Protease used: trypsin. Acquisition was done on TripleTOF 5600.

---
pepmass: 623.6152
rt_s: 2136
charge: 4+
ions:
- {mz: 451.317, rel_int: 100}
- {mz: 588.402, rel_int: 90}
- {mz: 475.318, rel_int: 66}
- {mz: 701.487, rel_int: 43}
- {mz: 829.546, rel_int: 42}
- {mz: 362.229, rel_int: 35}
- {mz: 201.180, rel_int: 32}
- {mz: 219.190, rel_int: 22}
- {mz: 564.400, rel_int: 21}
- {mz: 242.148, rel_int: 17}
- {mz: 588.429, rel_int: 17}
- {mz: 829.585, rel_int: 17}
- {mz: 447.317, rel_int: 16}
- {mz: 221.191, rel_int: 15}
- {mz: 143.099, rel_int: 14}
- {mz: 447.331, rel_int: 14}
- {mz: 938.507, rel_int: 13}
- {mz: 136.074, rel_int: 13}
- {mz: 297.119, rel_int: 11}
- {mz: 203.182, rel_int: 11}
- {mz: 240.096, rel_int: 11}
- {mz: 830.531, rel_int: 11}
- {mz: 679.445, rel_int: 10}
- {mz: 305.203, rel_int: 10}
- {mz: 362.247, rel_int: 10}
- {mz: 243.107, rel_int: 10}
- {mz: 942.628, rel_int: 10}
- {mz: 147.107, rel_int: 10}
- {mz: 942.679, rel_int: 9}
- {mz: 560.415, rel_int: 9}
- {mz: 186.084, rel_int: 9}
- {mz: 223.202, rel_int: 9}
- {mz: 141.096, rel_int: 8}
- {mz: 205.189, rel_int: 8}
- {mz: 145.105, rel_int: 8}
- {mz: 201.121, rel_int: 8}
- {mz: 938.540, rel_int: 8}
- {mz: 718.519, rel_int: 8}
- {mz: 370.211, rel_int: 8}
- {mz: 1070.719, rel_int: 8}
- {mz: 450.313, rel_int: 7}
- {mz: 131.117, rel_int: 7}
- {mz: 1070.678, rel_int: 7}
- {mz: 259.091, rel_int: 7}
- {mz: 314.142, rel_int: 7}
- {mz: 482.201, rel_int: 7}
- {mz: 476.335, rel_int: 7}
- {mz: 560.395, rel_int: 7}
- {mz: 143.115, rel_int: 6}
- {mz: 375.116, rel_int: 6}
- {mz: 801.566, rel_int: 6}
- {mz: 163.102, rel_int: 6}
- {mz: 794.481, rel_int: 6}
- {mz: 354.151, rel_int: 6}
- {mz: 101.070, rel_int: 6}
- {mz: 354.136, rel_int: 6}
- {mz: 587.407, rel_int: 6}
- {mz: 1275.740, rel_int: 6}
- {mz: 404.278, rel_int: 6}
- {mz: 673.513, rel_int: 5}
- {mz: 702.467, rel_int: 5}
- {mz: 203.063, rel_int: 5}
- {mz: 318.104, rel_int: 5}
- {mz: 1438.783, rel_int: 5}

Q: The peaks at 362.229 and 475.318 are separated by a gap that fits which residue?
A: A gap of 113.089 fits leucine or isoleucine (L/I), residue mass 113.084.

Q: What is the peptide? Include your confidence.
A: [+304.2054]-GLLLQIQQGQGIGSDDIK[+304.2054] [very strong, 99%]

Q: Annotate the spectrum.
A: 101.07 [imm. Q]; 242.15 [internal LQ]; 243.11 [internal GQG]; 362.23 [b1]; 375.12 [internal GSDD]; 447.32 [a2]; 451.32 [y1]; 475.32 [b2]; 564.40 [y2]; 588.40 [b3]; 701.49 [b4]; 829.55 [b5]; 938.51 [y6]; 942.63 [b6]; 1070.68 [b7]

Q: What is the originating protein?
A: PheRS DNA binding domain-containing protein (Ahy_B03g068108, A0A445A8P6), residues 131 to 148; the same sequence is also encoded elsewhere (other genes: 1).

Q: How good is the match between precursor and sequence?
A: The error is +2.0 ppm, given a calculated m/z of 623.6140.